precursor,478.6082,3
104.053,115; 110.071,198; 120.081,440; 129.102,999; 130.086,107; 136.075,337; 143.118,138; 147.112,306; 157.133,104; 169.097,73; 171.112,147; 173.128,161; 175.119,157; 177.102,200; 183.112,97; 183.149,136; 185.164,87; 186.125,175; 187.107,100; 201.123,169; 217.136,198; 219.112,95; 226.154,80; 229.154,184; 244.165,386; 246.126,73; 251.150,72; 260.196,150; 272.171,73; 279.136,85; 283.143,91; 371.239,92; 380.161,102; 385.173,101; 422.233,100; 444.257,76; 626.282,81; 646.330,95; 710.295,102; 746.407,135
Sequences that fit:
#1 GKPTADVSAIHIPK (60%)
Observed mass: 1432.803 Da
Peak assignments:
104.053,115 (unknown); 110.071,198 (imm. H); 120.081,440 (unknown); 129.102,999 (y1-H2O); 130.086,107 (y1-NH3); 136.075,337 (unknown); 143.118,138 (unknown); 147.112,306 (y1); 157.133,104 (unknown); 169.097,73 (b2-NH3); 171.112,147 (unknown); 173.128,161 (unknown); 175.119,157 (unknown); 177.102,200 (unknown); 183.112,97 (unknown); 183.149,136 (unknown); 185.164,87 (unknown); 186.125,175 (b2); 187.107,100 (unknown); 201.123,169 (unknown); 217.136,198 (unknown); 219.112,95 (unknown); 226.154,80 (y2-H2O); 229.154,184 (unknown); 244.165,386 (y2); 246.126,73 (unknown); 251.150,72 (unknown); 260.196,150 (unknown); 272.171,73 (unknown); 279.136,85 (unknown); 283.143,91 (unknown); 371.239,92 (unknown); 380.161,102 (unknown); 385.173,101 (unknown); 422.233,100 (unknown); 444.257,76 (unknown); 626.282,81 (unknown); 646.330,95 (unknown); 710.295,102 (unknown); 746.407,135 (unknown)

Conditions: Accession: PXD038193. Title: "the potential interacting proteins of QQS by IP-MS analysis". Sample: Arabidopsis thaliana. Sample details: material: anthers; time: flower stage 12-15; genotype: wild type; extract: anti-FLAG immunoprecipitation. Digestion of the proteins employed trypsin. The instrument in this experiment was LTQ; ions were fragmented by HCD.